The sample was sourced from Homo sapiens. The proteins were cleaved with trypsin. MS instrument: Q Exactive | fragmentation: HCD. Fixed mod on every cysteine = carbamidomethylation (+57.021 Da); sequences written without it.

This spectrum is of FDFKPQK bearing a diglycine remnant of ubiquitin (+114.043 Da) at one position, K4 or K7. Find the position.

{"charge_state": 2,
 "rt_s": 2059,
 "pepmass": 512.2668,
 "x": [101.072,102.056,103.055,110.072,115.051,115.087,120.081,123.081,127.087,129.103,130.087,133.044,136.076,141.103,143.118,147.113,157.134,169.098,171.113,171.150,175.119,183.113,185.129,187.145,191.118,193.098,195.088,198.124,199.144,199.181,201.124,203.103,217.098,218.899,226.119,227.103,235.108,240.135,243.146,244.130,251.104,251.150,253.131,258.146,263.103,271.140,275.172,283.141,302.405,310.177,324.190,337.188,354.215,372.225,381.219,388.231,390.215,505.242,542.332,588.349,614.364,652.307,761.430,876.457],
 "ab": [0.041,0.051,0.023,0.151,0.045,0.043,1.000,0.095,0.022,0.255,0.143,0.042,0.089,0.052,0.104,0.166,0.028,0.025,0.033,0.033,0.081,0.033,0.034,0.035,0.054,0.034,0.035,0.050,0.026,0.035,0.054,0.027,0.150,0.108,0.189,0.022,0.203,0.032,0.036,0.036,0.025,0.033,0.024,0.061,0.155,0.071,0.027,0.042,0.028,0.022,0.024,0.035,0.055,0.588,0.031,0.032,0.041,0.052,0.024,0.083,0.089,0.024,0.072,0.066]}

y1 at 147.113, y2 at 275.172 and y3 at 372.225 will fit K4 but will not fit K7. Localized to K4: FDFK[+114.0429]PQK.

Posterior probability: 0.99
Peaks accounted for: 120.081 immonium F | 372.225 y3 | 129.103 y1-H2O | 235.108 a2 | 226.119 int PQ | 147.113 y1 | 263.103 b2 | 130.087 y1-NH3 | 614.364 y4 | 761.430 y5 | 876.457 y6 | 258.146 y2-NH3 | 354.215 y3-H2O | 505.242 int DFK[+114.0429] | 198.124 int PQ-CO | 101.072 immonium Q | 390.215 int FK[+114.0429] | 381.219 y5++ | 275.172 y2 | 652.307 b4